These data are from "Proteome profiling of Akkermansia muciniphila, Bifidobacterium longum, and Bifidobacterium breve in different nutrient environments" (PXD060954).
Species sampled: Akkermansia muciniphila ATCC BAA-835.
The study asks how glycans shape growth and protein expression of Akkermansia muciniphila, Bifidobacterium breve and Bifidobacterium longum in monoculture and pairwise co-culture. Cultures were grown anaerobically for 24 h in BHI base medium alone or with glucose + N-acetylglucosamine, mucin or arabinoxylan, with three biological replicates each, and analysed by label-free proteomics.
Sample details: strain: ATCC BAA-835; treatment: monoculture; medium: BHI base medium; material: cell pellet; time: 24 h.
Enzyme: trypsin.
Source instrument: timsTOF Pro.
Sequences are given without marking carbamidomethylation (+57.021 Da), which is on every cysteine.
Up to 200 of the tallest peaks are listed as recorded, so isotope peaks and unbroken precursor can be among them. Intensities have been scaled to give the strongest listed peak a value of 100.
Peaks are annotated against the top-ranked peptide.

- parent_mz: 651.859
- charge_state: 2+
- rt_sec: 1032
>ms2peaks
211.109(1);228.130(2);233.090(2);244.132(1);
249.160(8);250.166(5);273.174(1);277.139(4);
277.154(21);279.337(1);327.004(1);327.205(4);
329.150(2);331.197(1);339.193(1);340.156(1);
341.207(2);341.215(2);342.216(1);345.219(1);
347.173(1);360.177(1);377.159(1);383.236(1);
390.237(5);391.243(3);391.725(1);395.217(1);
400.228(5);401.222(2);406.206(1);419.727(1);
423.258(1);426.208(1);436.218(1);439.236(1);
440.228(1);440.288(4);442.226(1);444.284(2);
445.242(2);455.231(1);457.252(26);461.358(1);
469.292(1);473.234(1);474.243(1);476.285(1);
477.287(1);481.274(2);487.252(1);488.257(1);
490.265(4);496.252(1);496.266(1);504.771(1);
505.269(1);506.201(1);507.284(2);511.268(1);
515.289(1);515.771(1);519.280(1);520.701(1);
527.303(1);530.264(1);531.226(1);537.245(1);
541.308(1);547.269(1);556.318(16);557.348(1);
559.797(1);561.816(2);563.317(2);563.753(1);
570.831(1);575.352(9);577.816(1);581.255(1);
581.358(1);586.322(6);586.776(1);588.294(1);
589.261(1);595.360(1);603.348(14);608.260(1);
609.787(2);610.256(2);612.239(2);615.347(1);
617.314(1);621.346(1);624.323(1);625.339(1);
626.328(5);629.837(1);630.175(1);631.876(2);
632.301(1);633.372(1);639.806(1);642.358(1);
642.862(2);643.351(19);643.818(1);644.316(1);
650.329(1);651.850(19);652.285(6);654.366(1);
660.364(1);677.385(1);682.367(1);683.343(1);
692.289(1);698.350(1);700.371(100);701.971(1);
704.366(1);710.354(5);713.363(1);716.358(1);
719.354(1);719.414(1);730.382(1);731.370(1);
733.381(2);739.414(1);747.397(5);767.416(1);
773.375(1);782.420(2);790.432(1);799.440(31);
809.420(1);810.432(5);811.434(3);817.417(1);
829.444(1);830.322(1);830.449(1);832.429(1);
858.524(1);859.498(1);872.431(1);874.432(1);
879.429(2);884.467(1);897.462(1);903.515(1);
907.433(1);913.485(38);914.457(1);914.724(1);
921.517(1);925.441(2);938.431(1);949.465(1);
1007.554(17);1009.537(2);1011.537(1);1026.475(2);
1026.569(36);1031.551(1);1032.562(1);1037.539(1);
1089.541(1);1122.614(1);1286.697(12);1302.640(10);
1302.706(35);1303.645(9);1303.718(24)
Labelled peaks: 400.23 [y3+ +QPR], 457.25 [y4+ +G], 556.32 [y5+ +V], 643.35 [y6+ +S], 700.37 [y7+ +G], 799.44 [y8+ +V], 913.49 [y9+ +N], 1026.57 [y10+ +I], 277.15 [b2+ +YL], 390.24 [b3+ +I], 603.35 [b5+ +NV], 660.36 [b6+ +G], 747.40 [b7+ +S], 1031.55 [b10+ +VGQ], 439.24 [y4-H2O+], 440.23 [y4-NH3+], 625.34 [y6-H2O+], 626.33 [y6-NH3+], 682.37 [y7-H2O+], 683.34 [y7-NH3+], 782.42 [y8-NH3+], 1009.54 [y10-NH3+], 505.27 [y10-NH3++], 1122.61 [y11-NH3+], 561.82 [y11-NH3++], 487.25 [b4-NH3+], 586.32 [b5-NH3+], 642.36 [b6-H2O+], 730.38 [b7-NH3+], 829.44 [b8-NH3+], 249.16 [a2+], 575.35 [a5+], 642.86 [prec-H2O++], 1302.71 [prec+], 341.22 [int(LIN)], 440.29 [int(LINV)], 342.22 [int(LIN) isotope], 830.45 [b8-NH3+ isotope], 1032.56 [b10+ isotope], 1303.72 [prec+ isotope]
Proposed peptides: {"YLINVGSVGQPR": "99%"}
Formula: C58H95N17O17
Monoisotopic mass: 1301.7092 Da
Bonds covered: 9 of 11
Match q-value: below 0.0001
Measured neutral mass: 1301.703 Da